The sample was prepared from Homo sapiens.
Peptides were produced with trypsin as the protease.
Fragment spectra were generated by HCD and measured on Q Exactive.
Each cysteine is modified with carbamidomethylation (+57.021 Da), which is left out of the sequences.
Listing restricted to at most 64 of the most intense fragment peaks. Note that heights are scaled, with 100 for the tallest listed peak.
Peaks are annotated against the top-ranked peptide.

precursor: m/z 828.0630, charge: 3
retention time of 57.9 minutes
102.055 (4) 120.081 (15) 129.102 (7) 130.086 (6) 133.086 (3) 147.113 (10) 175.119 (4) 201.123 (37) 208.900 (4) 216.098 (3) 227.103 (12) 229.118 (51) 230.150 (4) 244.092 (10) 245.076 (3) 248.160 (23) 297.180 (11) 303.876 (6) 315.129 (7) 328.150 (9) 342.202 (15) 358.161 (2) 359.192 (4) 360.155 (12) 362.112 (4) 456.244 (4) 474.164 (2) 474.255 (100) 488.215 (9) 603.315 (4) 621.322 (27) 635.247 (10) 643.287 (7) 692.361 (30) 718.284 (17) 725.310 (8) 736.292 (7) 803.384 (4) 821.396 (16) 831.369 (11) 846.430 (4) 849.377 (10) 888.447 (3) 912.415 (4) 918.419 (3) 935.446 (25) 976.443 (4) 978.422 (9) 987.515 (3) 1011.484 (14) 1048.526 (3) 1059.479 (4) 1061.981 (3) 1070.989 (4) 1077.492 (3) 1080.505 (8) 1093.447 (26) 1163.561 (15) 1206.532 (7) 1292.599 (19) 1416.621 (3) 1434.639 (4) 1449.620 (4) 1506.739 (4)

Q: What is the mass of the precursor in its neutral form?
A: (m/z − 1.00728) × 3 = 2481.167 Da.

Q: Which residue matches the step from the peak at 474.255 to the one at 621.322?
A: A residue mass of 147.068, that of phenylalanine (F), matches the observed gap of 147.067.

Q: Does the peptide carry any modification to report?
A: Yes, as follows: deamidation on N1 and oxidation on M8.

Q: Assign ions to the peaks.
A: E immonium at 102.055, F immonium at 120.081, y1-H2O at 129.102, y1-NH3 at 130.086, y1 at 147.113, a2 at 201.123, int. DQ-CO at 216.098, int. PE at 227.103, b2 at 229.118, y2-H2O at 230.150, int. DQ at 244.092, int. ED at 245.076, y2 at 248.160, int. NEA at 315.129, int. PET at 328.150, b3 at 342.202, int. IED at 358.161, y3-H2O at 359.192, int. PFD at 360.155, y4-H2O at 456.244, y4 at 474.255, int. PFDQ at 488.215, y5-H2O at 603.315, y5 at 621.322, int. PFDQM(+15.99) at 635.247, y6 at 692.361, int. PFDQM(+15.99)T at 736.292, y7 at 821.396, y8-NH3 at 918.419, y8 at 935.446, b8 at 976.443, y9 at 1048.526, b9-H2O at 1059.479, y18-H2O^2 at 1061.981, y18^2 at 1070.989, b9 at 1077.492, y10 at 1163.561, y11 at 1292.599, b12-H2O at 1416.621, b12 at 1434.639, y13 at 1506.739

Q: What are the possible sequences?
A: {"N(+0.98)LIPFDQM(+15.99)TIEDLNEAFPETK": "90%", "N(+0.98)LIP(+15.99)FDQMTIEDLNEAFPETK": "5%"}

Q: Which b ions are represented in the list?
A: b2, b3, b8, b9 and b12.